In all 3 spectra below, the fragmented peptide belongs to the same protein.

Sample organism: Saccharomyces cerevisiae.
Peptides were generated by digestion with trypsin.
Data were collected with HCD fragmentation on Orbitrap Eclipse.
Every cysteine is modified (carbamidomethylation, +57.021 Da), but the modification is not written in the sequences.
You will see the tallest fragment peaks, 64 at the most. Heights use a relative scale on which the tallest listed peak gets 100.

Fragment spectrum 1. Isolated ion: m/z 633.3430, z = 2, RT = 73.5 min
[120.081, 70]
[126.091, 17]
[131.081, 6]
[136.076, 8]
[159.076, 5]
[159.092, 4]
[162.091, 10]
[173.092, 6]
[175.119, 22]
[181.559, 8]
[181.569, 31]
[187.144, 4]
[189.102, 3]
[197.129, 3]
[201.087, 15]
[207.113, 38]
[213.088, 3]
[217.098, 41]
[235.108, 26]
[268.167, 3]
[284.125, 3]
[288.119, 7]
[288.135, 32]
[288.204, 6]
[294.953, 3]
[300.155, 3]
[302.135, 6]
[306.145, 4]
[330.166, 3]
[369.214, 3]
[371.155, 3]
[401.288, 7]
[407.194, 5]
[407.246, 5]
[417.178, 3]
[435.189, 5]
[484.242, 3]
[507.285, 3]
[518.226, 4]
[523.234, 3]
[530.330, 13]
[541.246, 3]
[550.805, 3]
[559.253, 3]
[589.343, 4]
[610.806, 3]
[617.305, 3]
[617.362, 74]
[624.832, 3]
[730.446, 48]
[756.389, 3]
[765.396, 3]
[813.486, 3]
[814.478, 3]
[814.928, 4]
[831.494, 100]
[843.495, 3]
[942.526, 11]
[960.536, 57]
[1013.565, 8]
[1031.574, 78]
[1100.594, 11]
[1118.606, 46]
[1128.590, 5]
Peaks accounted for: y1 +R at 175.119; y2 +I at 288.204; y3 +L at 401.288; y4 +E at 530.330; y5 +S at 617.362; y6 +L at 730.446; y7 +T at 831.494; y8 +E at 960.536; y9 +A at 1031.574; y10 +S at 1118.606; b2 +FS at 235.108; b3 +A at 306.145; b4 +E at 435.189; y7-H2O at 813.486; y7-H2O^2 at 407.246; y8-H2O at 942.526; y9-H2O at 1013.565; y9-H2O^2 at 507.285; y10-H2O at 1100.594; y10-H2O^2 at 550.805; b2-H2O at 217.098; b3-H2O at 288.135; b4-H2O at 417.178; b5-H2O at 518.226; a2 at 207.113; a4 at 407.194; precursor-NH3^2 at 624.832; SA-CO internal at 131.081; SA internal at 159.076; AE-CO internal at 173.092; AE internal at 201.087; AET-H2O internal at 284.125; SAE internal at 288.119; AET internal at 302.135; LSE internal at 330.166; F immonium at 120.081
Candidate: FSAETLSELIR [secure, 99%]

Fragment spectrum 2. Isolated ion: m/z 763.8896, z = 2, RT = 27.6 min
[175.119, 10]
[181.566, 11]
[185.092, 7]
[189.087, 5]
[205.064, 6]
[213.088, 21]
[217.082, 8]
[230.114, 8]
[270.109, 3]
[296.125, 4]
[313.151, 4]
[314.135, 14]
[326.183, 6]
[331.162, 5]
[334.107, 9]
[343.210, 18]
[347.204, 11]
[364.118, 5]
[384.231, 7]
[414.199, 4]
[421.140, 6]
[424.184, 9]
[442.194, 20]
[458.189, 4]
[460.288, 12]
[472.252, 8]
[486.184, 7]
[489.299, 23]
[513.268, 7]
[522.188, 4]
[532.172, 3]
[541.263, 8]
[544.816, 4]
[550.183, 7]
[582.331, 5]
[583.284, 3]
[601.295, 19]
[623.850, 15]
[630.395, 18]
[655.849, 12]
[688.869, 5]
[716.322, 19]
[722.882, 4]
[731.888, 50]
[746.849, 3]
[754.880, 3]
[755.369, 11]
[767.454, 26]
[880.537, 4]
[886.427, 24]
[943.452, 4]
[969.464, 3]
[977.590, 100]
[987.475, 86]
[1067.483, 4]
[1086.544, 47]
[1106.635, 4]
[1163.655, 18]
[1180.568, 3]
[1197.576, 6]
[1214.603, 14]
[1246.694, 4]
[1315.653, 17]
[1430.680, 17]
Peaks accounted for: y1 +R at 175.119; y3 +AT at 347.204; y4 +I at 460.288; y5 +K[+42.0106] at 630.395; y6 +H at 767.454; y6^2 at 384.231; y7 +I at 880.537; y8 +P at 977.590; y8^2 at 489.299; y9 +E at 1106.635; y10 +G at 1163.655; y10^2 at 582.331; y11^2 +M[+15.9949] at 655.849; b2 +SE at 217.082; b3 +M[+15.9949] at 364.118; b4 +G at 421.140; b5 +E at 550.183; b9 at 1067.483; b10 +I at 1180.568; y9-H2O^2 at 544.816; y11-CH4SO at 1246.694; y11-CH4SO^2 at 623.850; b5-CH4SO at 486.184; b5-H2O at 532.172; a2 at 189.087; a5 at 522.188; precursor-CH4SO^2 at 731.888; precursor-H2O^2 at 754.880; precursor-NH3^2 at 755.369; EM[+15.9949]G internal at 334.107
Candidate: SEM[+15.9949]GEPIHK[+42.0106]IATR [secure, 99%]

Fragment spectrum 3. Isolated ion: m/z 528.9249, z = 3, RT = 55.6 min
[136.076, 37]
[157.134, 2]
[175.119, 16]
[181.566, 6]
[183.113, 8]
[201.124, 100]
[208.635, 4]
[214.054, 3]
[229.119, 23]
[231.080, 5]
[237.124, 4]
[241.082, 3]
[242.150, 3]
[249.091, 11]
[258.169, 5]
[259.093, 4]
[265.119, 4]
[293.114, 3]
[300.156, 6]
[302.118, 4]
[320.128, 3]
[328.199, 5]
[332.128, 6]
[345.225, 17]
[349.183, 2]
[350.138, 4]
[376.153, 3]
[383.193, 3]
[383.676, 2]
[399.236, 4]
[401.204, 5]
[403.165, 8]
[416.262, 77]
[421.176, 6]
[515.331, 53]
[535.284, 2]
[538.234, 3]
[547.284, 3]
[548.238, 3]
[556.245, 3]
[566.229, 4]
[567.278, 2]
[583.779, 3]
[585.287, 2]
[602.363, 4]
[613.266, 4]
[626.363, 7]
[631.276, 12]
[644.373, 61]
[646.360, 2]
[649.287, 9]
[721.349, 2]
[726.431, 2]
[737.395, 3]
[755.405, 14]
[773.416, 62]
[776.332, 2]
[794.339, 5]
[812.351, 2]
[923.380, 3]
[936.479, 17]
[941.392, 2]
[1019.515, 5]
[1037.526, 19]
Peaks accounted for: y1 +R at 175.119; y2 +K[+42.0106] at 345.225; y3 +A at 416.262; y3^2 at 208.635; y4 +V at 515.331; y4^2 at 258.169; y5 +E at 644.373; y6 +E at 773.416; y7 +Y at 936.479; y8 +T at 1037.526; b2 +DL at 229.119; b3 +A at 300.156; b4 +T at 401.204; b5 +M[+15.9949] at 548.238; b6 +T at 649.287; b7 +Y at 812.351; b8 +E at 941.392; y2-NH3 at 328.199; y3-NH3 at 399.236; y5-H2O at 626.363; y6-H2O at 755.405; y8-H2O at 1019.515; y9-H2O^2 at 583.779; b4-H2O at 383.193; b6-CH4SO at 585.287; b6-H2O at 631.276; b7-H2O at 794.339; b8-H2O at 923.380; a2 at 201.124; TM[+15.9949]-H2O internal at 231.080; TY-CO internal at 237.124; EE-H2O internal at 241.082; AK[+42.0106] internal at 242.150; TM[+15.9949] internal at 249.091; EE internal at 259.093; TY internal at 265.119; YE internal at 293.114; ATM[+15.9949]-H2O internal at 302.118; ATM[+15.9949] internal at 320.128; TM[+15.9949]T-H2O internal at 332.128; TM[+15.9949]T internal at 350.138; ATM[+15.9949]T internal at 421.176; Y immonium at 136.076
Candidate: DLATM[+15.9949]TYEEVAK[+42.0106]R [secure, 99%]

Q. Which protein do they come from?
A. Fatty acid synthase subunit beta (FAS1, P07149).